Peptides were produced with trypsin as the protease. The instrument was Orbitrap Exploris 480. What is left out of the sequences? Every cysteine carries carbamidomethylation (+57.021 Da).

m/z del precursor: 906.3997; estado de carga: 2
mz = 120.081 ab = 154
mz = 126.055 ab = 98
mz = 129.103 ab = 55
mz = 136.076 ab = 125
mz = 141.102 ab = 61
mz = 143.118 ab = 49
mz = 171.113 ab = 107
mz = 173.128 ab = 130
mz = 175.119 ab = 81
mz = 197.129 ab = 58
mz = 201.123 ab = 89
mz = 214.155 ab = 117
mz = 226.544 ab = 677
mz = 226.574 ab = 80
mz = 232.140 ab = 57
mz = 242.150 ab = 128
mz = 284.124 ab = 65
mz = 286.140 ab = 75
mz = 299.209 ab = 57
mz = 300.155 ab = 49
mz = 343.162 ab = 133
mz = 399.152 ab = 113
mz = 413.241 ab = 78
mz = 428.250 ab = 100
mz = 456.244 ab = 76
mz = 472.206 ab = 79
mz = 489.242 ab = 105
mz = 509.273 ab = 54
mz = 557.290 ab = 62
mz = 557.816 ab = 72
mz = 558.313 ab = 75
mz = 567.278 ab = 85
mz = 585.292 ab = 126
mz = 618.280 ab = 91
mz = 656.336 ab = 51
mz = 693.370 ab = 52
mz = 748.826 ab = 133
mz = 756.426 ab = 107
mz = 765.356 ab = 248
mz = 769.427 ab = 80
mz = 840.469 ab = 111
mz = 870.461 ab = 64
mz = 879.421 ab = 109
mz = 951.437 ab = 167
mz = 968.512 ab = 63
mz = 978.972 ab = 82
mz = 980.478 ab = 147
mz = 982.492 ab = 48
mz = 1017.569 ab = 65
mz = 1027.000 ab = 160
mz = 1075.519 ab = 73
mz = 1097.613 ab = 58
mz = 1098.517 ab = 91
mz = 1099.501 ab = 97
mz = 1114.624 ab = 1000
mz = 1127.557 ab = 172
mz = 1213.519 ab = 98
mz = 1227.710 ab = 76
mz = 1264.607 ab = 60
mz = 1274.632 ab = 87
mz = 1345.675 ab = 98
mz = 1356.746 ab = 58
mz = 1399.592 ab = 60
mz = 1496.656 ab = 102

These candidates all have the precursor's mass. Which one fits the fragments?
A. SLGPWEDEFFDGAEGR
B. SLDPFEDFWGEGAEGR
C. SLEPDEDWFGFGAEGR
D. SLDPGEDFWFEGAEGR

Candidate D. Series b and y, matched ions: 4 for A, 8 for B, 4 for C and 12 for D.

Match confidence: secure, 99%
What each peak is:
imm. F	120.08
a2	173.13
y1	175.12
b2	201.12
y2	232.14
internal PGE	284.12
internal DPGE	399.15
y5	489.24
y6	618.28
y13^2	748.83
y7	765.36
y8	951.44
y9	1098.52
y10	1213.52
y12	1399.59
y13	1496.66
Probably mixed in: GDLGIEIPPSQVFLAQK, 2+, precursor 906.50. Ions: b3 286.14, b4 343.16, b5 456.24, b6 585.29, y9 1017.57, y10 1114.62, y11 1227.71, y12 1356.75